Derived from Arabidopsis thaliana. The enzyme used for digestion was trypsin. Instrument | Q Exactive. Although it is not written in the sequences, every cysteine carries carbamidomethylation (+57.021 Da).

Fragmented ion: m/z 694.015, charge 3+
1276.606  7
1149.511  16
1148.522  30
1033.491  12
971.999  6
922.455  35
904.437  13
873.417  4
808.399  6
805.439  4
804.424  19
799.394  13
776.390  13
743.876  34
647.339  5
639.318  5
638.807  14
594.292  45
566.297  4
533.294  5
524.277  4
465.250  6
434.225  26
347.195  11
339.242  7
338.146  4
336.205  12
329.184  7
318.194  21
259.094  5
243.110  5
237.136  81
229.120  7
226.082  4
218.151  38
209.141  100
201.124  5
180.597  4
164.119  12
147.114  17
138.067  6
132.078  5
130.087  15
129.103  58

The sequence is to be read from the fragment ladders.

Neutral precursor mass: 2079.023 Da, from m/z 694.015 at charge 3+.

y ions, from the C-terminus, starting at water plus a proton (19.018):
y1 147.114: +128.096 = K
y2 218.151: +71.037 = A
y3 347.195: +129.044 = E
y4 434.225: +87.030 = S
y5 533.294: +99.069 = V
y6 647.339: +114.045 = N
y7 776.390: +129.051 = E
y8 904.437: +128.047 = Q
y9 1033.491: +129.054 = E
y10 1148.522: +115.031 = D
y11 1276.606: +128.084 = K
Step from the final y ion to the whole peptide (MH+): 803.42 = an unresolved gap

b ladder, starting at 1.007 for a proton, read from the N-terminus:
b2 237.136: +236.129 = a gap (could be H + V, in either order)
b3 336.205: +99.069 = V
b4 465.250: +129.045 = E
b5 594.292: +129.042 = E
b7 804.424: +210.132 = a gap (could be L/I + P, in either order)

Together the steps give <236.129>VEE<210.132>KDEQENVSEAK, with each open stretch written as its mass.

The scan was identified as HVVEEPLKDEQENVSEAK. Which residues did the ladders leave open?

Gap 236.129 -> HV (236.127)
Gap 210.132 -> PL (210.137)
Calculated mass 2079.012 Da; observed 2079.023 Da.

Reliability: 99%
Explained peaks: 129.103 is y1-H2O | 130.087 is y1-NH3 | 147.114 is y1 | 201.124 is y2-NH3 | 209.141 is a2 | 218.151 is y2 | 229.120 is internal-VE | 237.136 is b2 | 259.094 is internal-EE | 318.194 is b3-H2O | 329.184 is y3-H2O | 336.205 is b3 | 339.242 is internal-PLK | 347.195 is y3 | 434.225 is y4 | 465.250 is b4 | 524.277 is b9 2+ | 533.294 is y5 | 566.297 is a5 | 594.292 is b5 | 638.807 is y11 2+ | 647.339 is y6 | 743.876 is y13 2+ | 776.390 is y7 | 799.394 is y14-H2O 2+ | 804.424 is b7 | 808.399 is y14 2+ | 904.437 is y8 | 922.455 is y16 2+ | 971.999 is y17 2+ | 1033.491 is y9 | 1148.522 is y10 | 1276.606 is y11